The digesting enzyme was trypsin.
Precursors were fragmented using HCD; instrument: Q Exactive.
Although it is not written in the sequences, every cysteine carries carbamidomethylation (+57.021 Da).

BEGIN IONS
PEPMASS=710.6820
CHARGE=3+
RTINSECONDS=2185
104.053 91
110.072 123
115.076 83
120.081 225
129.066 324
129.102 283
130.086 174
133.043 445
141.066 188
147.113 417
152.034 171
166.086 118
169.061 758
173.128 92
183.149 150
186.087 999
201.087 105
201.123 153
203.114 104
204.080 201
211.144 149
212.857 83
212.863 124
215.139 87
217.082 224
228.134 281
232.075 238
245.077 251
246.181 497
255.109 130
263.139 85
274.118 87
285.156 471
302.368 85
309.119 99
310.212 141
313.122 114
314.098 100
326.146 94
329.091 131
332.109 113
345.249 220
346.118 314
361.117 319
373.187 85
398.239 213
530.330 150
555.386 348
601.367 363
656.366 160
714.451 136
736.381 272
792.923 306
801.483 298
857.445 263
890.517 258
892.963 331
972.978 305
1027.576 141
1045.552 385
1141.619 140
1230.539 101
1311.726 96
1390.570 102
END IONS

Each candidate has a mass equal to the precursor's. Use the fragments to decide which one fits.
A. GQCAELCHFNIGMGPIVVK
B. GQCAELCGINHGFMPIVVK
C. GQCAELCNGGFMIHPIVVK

Which one? B, GQCAELCGINHGFMPIVVK. Count the b and y ions that match: 14 for A, 17 for B and 14 for C.

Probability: 0.99
Annotated peaks: [(147.11, "y1+"), (246.18, "y2+"), (345.25, "y3+"), (173.13, "y3++"), (555.39, "y5+"), (890.52, "y8+"), (1027.58, "y9+"), (1141.62, "y10+"), (1311.73, "y12+"), (656.37, "y12++"), (736.38, "y13++"), (792.92, "y14++"), (857.45, "y15++"), (892.96, "y16++"), (972.98, "y17++"), (186.09, "b2+"), (346.12, "b3+"), (129.10, "y1-H2O+"), (130.09, "y1-NH3+"), (169.06, "b2-NH3+"), (329.09, "b3-NH3+"), (183.15, "int. PI-CO"), (201.09, "int. AE"), (204.08, "int. CA-CO"), (211.14, "int. PI"), (228.13, "int. IN"), (232.08, "int. CA"), (285.16, "int. GIN"), (310.21, "int. PIV"), (361.12, "int. CAE"), (104.05, "imm. M"), (110.07, "imm. H"), (120.08, "imm. F"), (133.04, "imm. C(cam)")]